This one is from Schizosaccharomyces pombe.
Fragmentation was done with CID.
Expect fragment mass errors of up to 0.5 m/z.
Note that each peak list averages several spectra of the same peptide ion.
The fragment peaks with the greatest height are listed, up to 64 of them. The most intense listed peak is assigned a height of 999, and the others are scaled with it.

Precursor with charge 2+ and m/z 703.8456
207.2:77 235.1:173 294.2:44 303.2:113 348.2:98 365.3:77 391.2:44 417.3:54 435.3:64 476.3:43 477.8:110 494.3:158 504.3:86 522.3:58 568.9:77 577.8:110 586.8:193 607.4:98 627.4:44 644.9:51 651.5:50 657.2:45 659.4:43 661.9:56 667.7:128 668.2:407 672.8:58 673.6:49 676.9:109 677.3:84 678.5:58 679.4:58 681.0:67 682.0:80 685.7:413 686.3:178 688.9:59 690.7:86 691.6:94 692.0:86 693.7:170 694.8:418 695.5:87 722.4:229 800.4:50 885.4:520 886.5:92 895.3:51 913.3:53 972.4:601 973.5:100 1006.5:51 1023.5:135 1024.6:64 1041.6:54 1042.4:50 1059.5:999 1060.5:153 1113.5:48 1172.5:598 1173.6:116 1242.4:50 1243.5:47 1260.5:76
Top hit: YALSSYDIEAFK (confident, 99%)
Mods: none
Calculated mass: 1405.6765 Da
Matched intensity: 63%
Cleavages seen: 10 of 11
Organism: Schizosaccharomyces pombe
Residues the ladder does not order: Y1-A2
Assigned peaks: 1059.5 y(9); 972.4 y(8); 1172.5 y(10); 885.4 y(7); 694.8 precursor-H2O++; 722.4 y(6); 586.8 y(10)++; 235.1 b(2); 494.3 y(4); 1060.5 y(9) iso1; 1173.6 y(10) iso1; 477.8 y(8)-H2O++; 577.8 y(10)-H2O++; 973.5 y(8) iso1; 348.2 b(3); 607.4 y(5); 886.5 y(7) iso1; 504.3 b(5)-H2O; 207.2 a(2); 365.3 y(3); 1260.5 b(11); 435.3 b(4); 522.3 b(5); 417.3 b(4)-H2O; 1041.6 y(9)-H2O; 913.3 b(8); 800.4 b(7); 1113.5 b(10); 294.2 y(2); 476.3 y(4)-H2O